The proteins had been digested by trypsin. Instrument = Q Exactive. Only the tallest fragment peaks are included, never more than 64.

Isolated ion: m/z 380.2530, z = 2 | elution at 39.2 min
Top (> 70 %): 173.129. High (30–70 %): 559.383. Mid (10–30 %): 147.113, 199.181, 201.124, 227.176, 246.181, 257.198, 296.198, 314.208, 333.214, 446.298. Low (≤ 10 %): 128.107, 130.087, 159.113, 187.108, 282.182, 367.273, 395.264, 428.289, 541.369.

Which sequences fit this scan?
SLLLSVK
Reliability: 0.99

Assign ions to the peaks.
{"a2+": 173.13, "y5+": 559.38, "y3+": 333.21, "y1+": 147.11, "y4+": 446.30, "b2+": 201.12, "b3-H2O+": 296.20, "internal-LL": 227.18, "internal-LL-CO": 199.18, "y2+": 246.18, "b3+": 314.21, "y1-NH3+": 130.09, "internal-SV-CO": 159.11, "y4-H2O+": 428.29, "internal-SV": 187.11, "y5-H2O+": 541.37}

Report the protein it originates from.
Membrane lipoprotein TmpC (TPE_1411, S6A3W3, Treponema pedis), residues 307 to 313.

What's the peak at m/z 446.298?
That's y4+ at m/z 446.298, in other words the last 4 residues (LSVK), charge 1+.

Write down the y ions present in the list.
y1, y2, y3, y4 and y5.

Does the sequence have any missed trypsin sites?
There are none.